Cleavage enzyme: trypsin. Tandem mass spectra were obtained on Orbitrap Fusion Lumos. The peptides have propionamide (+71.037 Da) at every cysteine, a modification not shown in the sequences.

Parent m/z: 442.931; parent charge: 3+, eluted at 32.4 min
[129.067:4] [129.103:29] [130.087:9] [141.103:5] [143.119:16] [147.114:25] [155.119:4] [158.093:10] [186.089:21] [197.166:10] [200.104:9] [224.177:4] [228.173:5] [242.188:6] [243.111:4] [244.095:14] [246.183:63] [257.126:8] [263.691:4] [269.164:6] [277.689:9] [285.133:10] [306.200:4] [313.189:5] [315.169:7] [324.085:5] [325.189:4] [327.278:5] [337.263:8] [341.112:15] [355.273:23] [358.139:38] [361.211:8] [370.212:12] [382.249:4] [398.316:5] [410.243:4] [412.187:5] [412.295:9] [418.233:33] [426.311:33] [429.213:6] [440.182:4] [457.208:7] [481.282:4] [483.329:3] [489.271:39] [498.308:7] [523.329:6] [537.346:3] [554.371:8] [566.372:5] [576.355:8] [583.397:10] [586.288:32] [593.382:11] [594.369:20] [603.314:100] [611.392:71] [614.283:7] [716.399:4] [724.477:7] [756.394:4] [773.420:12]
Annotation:
m/z 147.114: y1
m/z 246.183: y2
m/z 361.211: y3
m/z 418.233: y4
m/z 489.271: y5
m/z 603.314: y6
m/z 716.399: y7
m/z 773.420: y8
m/z 242.188: b2
m/z 355.273: b3
m/z 426.311: b4
m/z 554.371: b5
m/z 277.689: b5^2
m/z 611.392: b6
m/z 306.200: b6^2
m/z 724.477: b7
m/z 129.103: y1-H2O
m/z 130.087: y1-NH3
m/z 228.173: y2-H2O
m/z 586.288: y6-NH3
m/z 756.394: y8-NH3
m/z 224.177: b2-H2O
m/z 337.263: b3-H2O
m/z 537.346: b5-NH3
m/z 593.382: b6-H2O
m/z 594.369: b6-NH3
m/z 327.278: a3
m/z 398.316: a4
m/z 583.397: a6
m/z 129.067: int. AG
m/z 158.093: int. QG-CO
m/z 186.089: int. QG
m/z 200.104: int. AQ
m/z 243.111: int. NAG
m/z 244.095: int. AGD
m/z 257.126: int. AQG
m/z 313.189: int. IAQ
m/z 358.139: int. NAGD
m/z 370.212: int. IAQG
Plausible peptides:
- KLIAQGINAGDVK [almost certain, 99%]
Modified residues: none
Calculated mass: 1325.7667 Da
Matched intensity: 81%
Bonds covered: 11 of 12
Cleavage: one end was not made by the enzyme